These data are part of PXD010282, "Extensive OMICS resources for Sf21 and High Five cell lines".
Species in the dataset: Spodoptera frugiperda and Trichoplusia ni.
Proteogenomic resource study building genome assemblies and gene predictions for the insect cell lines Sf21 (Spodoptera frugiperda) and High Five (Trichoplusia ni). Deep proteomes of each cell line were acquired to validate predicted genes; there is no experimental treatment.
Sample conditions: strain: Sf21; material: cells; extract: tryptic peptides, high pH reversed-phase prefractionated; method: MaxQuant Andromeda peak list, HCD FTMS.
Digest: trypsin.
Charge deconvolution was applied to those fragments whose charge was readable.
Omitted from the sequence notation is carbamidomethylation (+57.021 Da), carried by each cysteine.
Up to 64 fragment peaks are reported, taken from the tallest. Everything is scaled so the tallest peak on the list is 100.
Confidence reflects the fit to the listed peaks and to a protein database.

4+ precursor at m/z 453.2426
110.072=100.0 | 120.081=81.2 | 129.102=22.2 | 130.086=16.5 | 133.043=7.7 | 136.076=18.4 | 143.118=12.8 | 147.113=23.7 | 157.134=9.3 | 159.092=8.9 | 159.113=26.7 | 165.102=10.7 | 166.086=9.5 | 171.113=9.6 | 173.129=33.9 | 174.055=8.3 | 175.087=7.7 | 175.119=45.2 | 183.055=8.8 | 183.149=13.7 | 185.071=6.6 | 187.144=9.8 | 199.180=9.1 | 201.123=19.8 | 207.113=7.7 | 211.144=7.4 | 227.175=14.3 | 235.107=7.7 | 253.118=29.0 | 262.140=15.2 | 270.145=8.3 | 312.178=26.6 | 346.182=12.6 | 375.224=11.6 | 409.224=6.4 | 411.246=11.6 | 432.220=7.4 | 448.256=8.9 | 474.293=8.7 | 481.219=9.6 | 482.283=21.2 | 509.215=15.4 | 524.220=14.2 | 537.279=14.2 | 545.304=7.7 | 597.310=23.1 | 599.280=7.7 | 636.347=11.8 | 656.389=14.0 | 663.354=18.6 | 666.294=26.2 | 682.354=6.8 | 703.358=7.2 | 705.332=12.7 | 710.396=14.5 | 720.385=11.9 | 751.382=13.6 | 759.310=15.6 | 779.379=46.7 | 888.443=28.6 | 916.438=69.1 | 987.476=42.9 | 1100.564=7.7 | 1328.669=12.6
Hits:
* HRDDAALHALLDAVHR - 99%
Modifications: none; Theoretical neutral mass: 1808.9394 Da; Precursor mass error: +1.0 ppm; Explained intensity: 43%; Backbone bonds with an ion: 11 of 15; Order taken from the database: H1-D4
What each peak is: {"Imm-H": 110.072, "y1": 175.119, "y2": 312.178, "y3": 411.246, "y4": 482.283, "b4": 524.220, "y5": 597.310, "b6": 666.294, "y6": 710.396, "a7": 751.382, "b7": 779.379, "a8": 888.443, "b8": 916.438, "b9": 987.476, "b10": 1100.564, "b12": 1328.669}